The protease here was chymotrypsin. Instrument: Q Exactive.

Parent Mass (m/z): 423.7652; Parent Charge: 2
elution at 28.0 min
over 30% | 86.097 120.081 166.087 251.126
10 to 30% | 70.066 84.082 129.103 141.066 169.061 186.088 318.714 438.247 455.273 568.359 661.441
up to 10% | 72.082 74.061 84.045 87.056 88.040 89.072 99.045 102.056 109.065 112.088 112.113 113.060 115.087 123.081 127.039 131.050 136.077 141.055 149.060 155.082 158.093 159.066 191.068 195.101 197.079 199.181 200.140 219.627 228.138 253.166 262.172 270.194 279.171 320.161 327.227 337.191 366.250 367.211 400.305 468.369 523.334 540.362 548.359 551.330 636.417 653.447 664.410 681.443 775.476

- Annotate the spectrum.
  - 166.087: y1 +F
- 279.171: y2 +L
- 548.359: y4 +RL
- 661.441: y5 +L
- 186.088: b2 +AN
- 455.273: b4 +LR
- 228.138: b4++
- 568.359: b5 +L
- 681.443: b6 +L
- 169.061: b2-NH3
- 438.247: b4-NH3
- 219.627: b4-NH3++
- 551.330: b5-NH3
- 664.410: b6-NH3
- 158.093: a2
- 540.362: a5
- 653.447: a6
- 270.194: int(LR)
- 86.097: L/I immonium
- 87.056: N immonium
- 112.088: R-NH3 immonium
- 120.081: F immonium

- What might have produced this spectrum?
  - ANLRLLF [firm]

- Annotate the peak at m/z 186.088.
  m/z 186.088 is labelled b2, which refers to the first 2 residues (AN), charge 1+.